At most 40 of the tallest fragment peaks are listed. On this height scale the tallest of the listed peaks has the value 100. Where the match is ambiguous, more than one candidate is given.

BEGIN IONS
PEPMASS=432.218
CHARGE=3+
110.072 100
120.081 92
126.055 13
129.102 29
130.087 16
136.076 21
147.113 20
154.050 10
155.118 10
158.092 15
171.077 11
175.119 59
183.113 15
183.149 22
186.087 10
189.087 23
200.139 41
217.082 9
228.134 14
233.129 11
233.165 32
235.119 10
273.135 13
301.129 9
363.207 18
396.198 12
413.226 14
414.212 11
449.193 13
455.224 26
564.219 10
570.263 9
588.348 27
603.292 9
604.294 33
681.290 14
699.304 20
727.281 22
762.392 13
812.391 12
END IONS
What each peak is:
- 147.11: y1 +K
- 570.26: y5
- 699.30: y6 +E
- 812.39: y7 +I
- 455.22: y8++ +P
- 228.13: b2 +NL
- 129.10: y1-H2O
- 130.09: y1-NH3
- 681.29: y6-H2O
- 200.14: a2
- 110.07: H immonium
Sequences that fit:
1. NLASPIENGHDK (prob. 99%)
Modified residues: none | Share of listed intensity explained: 35% | Cleavages seen: 6 of 11 | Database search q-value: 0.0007 | Neutral mass: 1293.632 Da | Stretches of unproven order: N1-L2, A3-S4, N8-D11

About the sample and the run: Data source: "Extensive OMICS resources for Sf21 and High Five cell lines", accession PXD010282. Organisms in this study: Spodoptera frugiperda and Trichoplusia ni. Conditions of this sample: strain: Sf21; material: cells; extract: tryptic peptides, high pH reversed-phase prefractionated; method: MaxQuant Andromeda peak list, HCD FTMS. The proteins were cleaved with trypsin. Processing: isotope clusters collapsed and converted to charge 1; other peaks left as measured.